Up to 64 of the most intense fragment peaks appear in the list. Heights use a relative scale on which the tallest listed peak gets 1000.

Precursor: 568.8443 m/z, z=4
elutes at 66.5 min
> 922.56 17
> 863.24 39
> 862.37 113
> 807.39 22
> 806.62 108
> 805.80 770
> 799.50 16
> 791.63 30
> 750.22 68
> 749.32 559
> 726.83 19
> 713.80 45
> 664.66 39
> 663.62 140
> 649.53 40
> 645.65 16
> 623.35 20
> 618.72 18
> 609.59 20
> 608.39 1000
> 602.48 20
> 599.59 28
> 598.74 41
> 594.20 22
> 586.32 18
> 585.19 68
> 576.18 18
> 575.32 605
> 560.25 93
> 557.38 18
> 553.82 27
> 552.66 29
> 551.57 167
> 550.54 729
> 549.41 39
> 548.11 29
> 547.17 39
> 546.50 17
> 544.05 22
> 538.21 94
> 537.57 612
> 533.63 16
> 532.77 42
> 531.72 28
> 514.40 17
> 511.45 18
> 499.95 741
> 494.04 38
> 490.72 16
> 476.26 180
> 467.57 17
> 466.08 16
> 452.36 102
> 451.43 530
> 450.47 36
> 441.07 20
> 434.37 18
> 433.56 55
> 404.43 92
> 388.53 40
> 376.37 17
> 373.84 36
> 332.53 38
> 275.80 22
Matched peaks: y1 = 451.43, y2 = 550.54, y3 = 663.62, b8(2+) = 649.53, b9(3+) = 476.26, b10(2+) = 749.32, b10(3+) = 499.95, b11(2+) = 805.80, b11(3+) = 537.57, b12(2+) = 862.37, b12(3+) = 575.32, b13(3+) = 608.39, y1+i = 452.36, y2+i = 551.57, y3+i = 664.66
Sequence: DK(tmtpro)HIEELQQALIVK(tmtpro) (near certain, 99%)
Modifications: a TMTpro tag on K2 and a TMTpro tag on K14
Elemental formula: C90[13C]14H176N22[15N]4O29
Calculated mass: 2271.3448 Da
Precursor error: +1.5 ppm
Backbone bonds with an ion: 6 of 13
From protein: Structural maintenance of chromosomes protein 5 (SMC5, Q8IY18)
Observed mass: 2271.348 Da
Residues the ladder does not order: D1-Q8

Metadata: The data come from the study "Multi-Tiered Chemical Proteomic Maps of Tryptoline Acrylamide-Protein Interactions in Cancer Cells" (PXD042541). The specimen is from Homo sapiens. Protease: trypsin. Fragmentation: CID. Fragments were measured at unit resolution, so match them within 0.5 m/z.